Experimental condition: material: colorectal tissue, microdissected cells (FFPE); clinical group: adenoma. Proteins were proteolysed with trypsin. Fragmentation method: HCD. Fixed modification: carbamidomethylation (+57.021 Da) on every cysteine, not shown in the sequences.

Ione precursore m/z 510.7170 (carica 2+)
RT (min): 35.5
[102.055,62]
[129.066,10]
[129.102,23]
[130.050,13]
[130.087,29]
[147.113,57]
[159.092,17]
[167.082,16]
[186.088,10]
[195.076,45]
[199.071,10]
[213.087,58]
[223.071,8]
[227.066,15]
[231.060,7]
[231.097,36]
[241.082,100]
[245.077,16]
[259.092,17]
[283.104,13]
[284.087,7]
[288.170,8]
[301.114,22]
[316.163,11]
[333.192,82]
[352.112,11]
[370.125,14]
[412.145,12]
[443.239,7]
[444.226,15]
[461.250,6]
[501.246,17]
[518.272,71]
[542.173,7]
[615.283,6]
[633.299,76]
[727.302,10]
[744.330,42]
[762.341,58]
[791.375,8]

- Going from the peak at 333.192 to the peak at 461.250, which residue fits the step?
  The spacing comes out at 128.058. That corresponds to glutamine (Q), residue mass 128.059.

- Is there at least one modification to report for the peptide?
  No.

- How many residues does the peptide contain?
  Number of residues: 8.

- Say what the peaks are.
  147.11: y1
333.19: y2
461.25: y3
518.27: y4
633.30: y5
762.34: y6
259.09: b2
129.10: y1-H2O
130.09: y1-NH3
316.16: y2-NH3
443.24: y3-H2O
444.23: y3-NH3
501.25: y4-NH3
615.28: y5-H2O
744.33: y6-H2O
241.08: b2-H2O
370.13: b3-H2O
542.17: b5-H2O
102.06: a1
231.10: a2
186.09: int(GQ)
227.07: int(ED-H2O)
245.08: int(ED)
301.11: int(DGQ)
159.09: immonium W

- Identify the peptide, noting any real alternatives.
  1) EEEDGQWK [0.99]

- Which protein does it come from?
  Protein SEC13 homolog (SEC13, P55735), residues 196 to 203.

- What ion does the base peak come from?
  The peak at m/z 241.082 comes from b2-H2O, that is, the first 2 residues (EE), charge 1+ after loss of water.

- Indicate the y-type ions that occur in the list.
  y1, y2, y3, y4, y5 and y6.